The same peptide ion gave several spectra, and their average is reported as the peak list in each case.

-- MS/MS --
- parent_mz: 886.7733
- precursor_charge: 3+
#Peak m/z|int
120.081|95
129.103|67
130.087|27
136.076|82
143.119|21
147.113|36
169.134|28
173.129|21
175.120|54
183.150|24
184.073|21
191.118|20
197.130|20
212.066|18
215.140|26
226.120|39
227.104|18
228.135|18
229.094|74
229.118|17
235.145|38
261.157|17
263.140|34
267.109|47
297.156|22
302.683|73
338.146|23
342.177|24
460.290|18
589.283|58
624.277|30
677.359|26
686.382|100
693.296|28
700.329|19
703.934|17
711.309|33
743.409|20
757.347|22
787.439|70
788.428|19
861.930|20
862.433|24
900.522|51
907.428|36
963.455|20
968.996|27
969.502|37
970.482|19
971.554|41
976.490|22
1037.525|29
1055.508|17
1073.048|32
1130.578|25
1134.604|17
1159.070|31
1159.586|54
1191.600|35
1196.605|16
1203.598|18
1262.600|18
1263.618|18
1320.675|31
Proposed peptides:
#1 NNIGDAHTIGTRPDNGMLSLGVSYR, probability 90%
Mods: none
Formula: C111H180N36O38S
Monoisotopic mass: 2657.2980 Da
Share of listed intensity explained: 28%
Cleavages seen: 9 of 24
Protein: Outer membrane protein A (ompA, P0A910)
Position in protein: 166-190
Protein's organism: Escherichia coli
Stretches of unproven order: T8-I9, G10-D14, N15-Y24
Peak annotations:
mz,ion
175.120,y1 +R
1196.605,y11
861.930,y16++
968.996,y18++ +TI
1037.525,y19++ +H
1073.048,y20++ +A
1130.578,y21++ +D
1159.070,y22++ +G
229.094,b2 +NN
342.177,b3 +I
677.359,y6-NH3
1263.618,y24-H2O++
212.066,b2-NH3
136.076,imm(Y)
862.433,y16++ isotope
969.502,y18++ isotope
1159.586,y22++ isotope

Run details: Taxonomy: Escherichia coli. Fragmentation = HCD.